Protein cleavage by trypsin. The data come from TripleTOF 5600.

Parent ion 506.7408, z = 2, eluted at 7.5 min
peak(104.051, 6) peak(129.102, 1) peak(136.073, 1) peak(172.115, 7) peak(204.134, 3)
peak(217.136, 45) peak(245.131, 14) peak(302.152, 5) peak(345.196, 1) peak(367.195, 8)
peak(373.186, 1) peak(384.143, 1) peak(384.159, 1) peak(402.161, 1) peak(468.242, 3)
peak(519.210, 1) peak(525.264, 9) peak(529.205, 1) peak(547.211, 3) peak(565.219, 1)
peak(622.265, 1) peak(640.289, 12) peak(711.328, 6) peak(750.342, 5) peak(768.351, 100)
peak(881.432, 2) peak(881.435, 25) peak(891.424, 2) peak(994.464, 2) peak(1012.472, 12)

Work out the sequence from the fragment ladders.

With a charge of 2+, the precursor at m/z 506.7408 amounts to 1011.467 Da as a neutral molecule.

y fragments, read from the C-terminus, starting with one water and one proton (19.018):
y2 204.134: +185.116 = perhaps G + K (order unknown)
y3 367.195: +163.061 = Y
y4 468.242: +101.047 = T
y5 525.264: +57.022 = G
y6 640.289: +115.025 = D
y7 711.328: +71.039 = A
y8 768.351: +57.023 = G
y9 881.435: +113.084 = L/I
From the final y ion to the whole peptide (MH+): 131.04 = M

The b-ion series, read from the N-terminus, with a start of 1.007 (one proton):
b2 245.131: +244.124 = perhaps F + P, or L/I + M (order unknown)
b3 302.152: +57.021 = G
b4 373.186: +71.034 = A

Partial sequence: MLGADGTY(185.116 Da). L is written for L/I.

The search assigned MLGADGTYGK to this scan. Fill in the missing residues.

- GK: calculated 185.116, observed 185.116
Peptide mass: 1011.470 Da (calculated).

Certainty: firm
Assignments:
M immonium: 104.05
y1-H2O: 129.10
Y immonium: 136.07
y2: 204.13
a2: 217.14
b2: 245.13
b3: 302.15
a4: 345.20
y3: 367.20
b4: 373.19
y4: 468.24
y5: 525.26
y6: 640.29
y7: 711.33
y8-H2O: 750.34
y8: 768.35
y9: 881.44
precursor: 1012.47